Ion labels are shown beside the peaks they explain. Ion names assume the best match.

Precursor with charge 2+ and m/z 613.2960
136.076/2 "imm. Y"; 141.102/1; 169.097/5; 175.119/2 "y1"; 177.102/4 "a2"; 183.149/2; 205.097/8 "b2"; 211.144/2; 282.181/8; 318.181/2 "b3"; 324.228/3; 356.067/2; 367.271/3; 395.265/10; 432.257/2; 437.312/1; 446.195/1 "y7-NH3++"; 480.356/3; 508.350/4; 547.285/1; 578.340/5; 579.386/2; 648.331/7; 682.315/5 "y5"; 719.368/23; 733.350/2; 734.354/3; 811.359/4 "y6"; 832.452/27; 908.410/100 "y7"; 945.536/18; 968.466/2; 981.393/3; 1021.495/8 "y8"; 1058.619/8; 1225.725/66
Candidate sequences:
1. GFLPENYTER - 99%
PTMs: none
Formula: C55H80N14O18
Error: -0.0 ppm
Bonds covered: 5 of 9
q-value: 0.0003
Residues whose order the peaks leave open: G1-F2, N6-E9

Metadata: Origin (species): Mus musculus. The study identifies proteins interacting with the coinhibitory receptor PD-1 in primary mouse CD4+ effector T cells by affinity purification of endogenously Twin-Strep-tagged PD-1 followed by mass spectrometry. Cells from PD-1-OST knock-in mice and from wild-type control mice were left unstimulated or treated with pervanadate for 2, 5 or 15 min, in three independent biological replicates. Experimental condition: material: CD4+ effector T cells; extract: Strep-Tactin affinity purification of PD-1 complexes. Proteins were digested with trypsin. Instrument | Orbitrap Fusion Lumos. Peaks come from MaxQuant's processed lists, in which most multiply charged fragments are given as 1+.